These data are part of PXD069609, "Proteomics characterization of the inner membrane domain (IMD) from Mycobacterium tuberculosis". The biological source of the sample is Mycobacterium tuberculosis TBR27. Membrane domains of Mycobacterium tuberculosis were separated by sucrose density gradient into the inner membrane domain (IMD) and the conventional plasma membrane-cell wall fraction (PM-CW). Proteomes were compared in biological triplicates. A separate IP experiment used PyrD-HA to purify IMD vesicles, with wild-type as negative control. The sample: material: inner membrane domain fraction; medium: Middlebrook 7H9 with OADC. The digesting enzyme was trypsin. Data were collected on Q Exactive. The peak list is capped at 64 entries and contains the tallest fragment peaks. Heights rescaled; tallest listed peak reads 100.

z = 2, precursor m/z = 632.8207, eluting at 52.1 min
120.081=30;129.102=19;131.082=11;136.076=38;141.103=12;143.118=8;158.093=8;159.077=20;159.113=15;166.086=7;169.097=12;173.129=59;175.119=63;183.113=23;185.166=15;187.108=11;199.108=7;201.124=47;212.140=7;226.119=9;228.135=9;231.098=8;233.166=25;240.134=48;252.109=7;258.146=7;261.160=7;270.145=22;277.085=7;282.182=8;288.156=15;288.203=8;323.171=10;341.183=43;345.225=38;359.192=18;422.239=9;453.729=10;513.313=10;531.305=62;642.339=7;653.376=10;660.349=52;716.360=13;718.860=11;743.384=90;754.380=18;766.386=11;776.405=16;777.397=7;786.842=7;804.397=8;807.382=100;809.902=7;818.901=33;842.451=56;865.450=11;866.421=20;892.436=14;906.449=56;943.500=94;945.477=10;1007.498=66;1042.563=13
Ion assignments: {"y1 +R": 175.119, "y2 +L": 288.203, "y3 +G": 345.225, "y4 +W": 531.305, "y5 +E": 660.349, "y6 +M[+15.9949]": 807.382, "y7 +V": 906.449, "y7²⁺": 453.729, "y8 +T": 1007.498, "b2 +AS": 159.077, "b3 +V": 258.146, "b4 +T": 359.192, "y1-NH3": 158.093, "y5-H2O": 642.339, "y6-CH4SO": 743.384, "y7-CH4SO": 842.451, "y8-CH4SO": 943.500, "y9-CH4SO": 1042.563, "b3-H2O": 240.134, "b4-H2O": 341.183, "a2": 131.082, "internal SV-CO": 159.113, "internal SV-H2O": 169.097, "internal VT-CO": 173.129, "internal VT-H2O": 183.113, "internal SV": 187.108, "internal VT": 201.124, "internal SVT-H2O": 270.145, "internal M[+15.9949]E": 277.085, "internal SVT": 288.156}
Assignment: ASVTVM[+15.9949]EWGLR (very strong, 99%)
Modified residues: oxidation on M6
Calculated monoisotopic mass: 1263.6282 Da
Precursor error: -1.0 ppm
Intensity explained: 71%
Bonds covered: 9 of 10
Stretches of unproven order: A1-S2